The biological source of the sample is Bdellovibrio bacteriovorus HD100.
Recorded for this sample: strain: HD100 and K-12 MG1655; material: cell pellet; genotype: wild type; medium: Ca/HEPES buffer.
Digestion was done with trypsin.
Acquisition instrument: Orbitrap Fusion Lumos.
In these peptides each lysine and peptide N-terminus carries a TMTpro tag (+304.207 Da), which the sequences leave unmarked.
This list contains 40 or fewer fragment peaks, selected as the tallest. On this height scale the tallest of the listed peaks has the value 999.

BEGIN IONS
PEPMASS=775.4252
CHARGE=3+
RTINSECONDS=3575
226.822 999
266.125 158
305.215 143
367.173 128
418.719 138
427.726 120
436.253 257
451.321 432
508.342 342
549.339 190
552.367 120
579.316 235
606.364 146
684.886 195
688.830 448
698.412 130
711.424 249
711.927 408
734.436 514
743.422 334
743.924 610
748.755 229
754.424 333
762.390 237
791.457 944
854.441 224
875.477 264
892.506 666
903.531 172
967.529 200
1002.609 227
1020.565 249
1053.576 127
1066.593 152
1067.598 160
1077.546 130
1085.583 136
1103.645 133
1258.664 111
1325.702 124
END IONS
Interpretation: MIGM[Oxidation]TLVTHQTGPEGK (99%)
Monoisotopic mass: 2323.2525 Da
Cleavages seen: 13 of 15
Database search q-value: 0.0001
Residues whose order the peaks leave open: M4-T5, P13-E14
Matched peaks: y(5) = 791.46, y(6) = 892.51, y(4) = 734.44, y(1) = 451.32, y(2) = 508.34, y(6)-NH3 = 875.48, b(1) = 436.25, y(7) = 1020.57, y(8)++ = 579.32, b(5) = 854.44, b(6) = 967.53, b(2) = 549.34, b(6)-CH4SO = 903.53, b(7) isotope = 1067.60, internal HQ = 266.13, b(7) = 1066.59, b(3) = 606.36, cleaved tag = 305.22, b(8)-CH4SO = 1103.65, internal THQ = 367.17, y(9) = 1258.66